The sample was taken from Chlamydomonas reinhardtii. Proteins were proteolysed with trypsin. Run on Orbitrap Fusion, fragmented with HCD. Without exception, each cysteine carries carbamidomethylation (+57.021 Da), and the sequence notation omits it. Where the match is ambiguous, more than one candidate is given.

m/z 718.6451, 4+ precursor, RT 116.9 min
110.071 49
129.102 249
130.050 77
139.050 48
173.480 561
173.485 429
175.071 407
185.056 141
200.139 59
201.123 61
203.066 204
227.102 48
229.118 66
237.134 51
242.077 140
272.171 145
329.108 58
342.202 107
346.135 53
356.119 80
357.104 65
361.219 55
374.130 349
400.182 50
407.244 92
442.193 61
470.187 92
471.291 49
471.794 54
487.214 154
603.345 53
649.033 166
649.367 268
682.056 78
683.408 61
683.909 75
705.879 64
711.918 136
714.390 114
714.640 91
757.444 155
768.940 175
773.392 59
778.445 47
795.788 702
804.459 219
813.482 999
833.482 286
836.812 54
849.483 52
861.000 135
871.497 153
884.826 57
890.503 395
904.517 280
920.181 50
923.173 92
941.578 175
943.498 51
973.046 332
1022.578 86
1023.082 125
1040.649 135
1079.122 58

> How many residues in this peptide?
A total of 27 residues.

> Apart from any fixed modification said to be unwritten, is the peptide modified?
No, nothing to report.

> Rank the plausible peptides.
- DSGNIDILVHSLANGPEVVKPLLEVSR, probability 99%

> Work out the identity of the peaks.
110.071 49 H immonium
129.102 249 unknown
130.050 77 unknown
139.050 48 unknown
173.480 561 unknown
173.485 429 unknown
175.071 407 a2
185.056 141 b2-H2O
200.139 59 unknown
201.123 61 internal-SL
203.066 204 b2
227.102 48 internal-PE
229.118 66 internal-ID
237.134 51 internal-VH
242.077 140 b3-H2O
272.171 145 unknown
329.108 58 unknown
342.202 107 internal-IDI
346.135 53 a4
356.119 80 b4-H2O
357.104 65 b4-NH3
361.219 55 y3
374.130 349 b4
400.182 50 internal-GNID
407.244 92 y7++
442.193 61 unknown
470.187 92 b5-NH3
471.291 49 y8++
471.794 54 y8++ isotope
487.214 154 b5
603.345 53 y5
649.033 166 y18+++
649.367 268 y18+++ isotope
682.056 78 y19+++
683.408 61 y12++
683.909 75 y12++ isotope
705.879 64 unknown
711.918 136 y13++
714.390 114 precursor-NH3++++
714.640 91 precursor-NH3++++ isotope
757.444 155 y21+++
768.940 175 y14++
773.392 59 unknown
778.445 47 unknown
795.788 702 y22+++
804.459 219 y15++
813.482 999 y7
833.482 286 y23+++
836.812 54 unknown
849.483 52 unknown
861.000 135 y16++
871.497 153 y24+++
884.826 57 unknown
890.503 395 y25+++
904.517 280 y17++
920.181 50 unknown
923.173 92 unknown
941.578 175 y8
943.498 51 unknown
973.046 332 y18++
1022.578 86 y19++
1023.082 125 y19++ isotope
1040.649 135 y9
1079.122 58 y20++

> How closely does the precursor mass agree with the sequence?
Against the calculated m/z of 718.6448, the error is +0.4 ppm.

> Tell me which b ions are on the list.
b2, b4 and b5.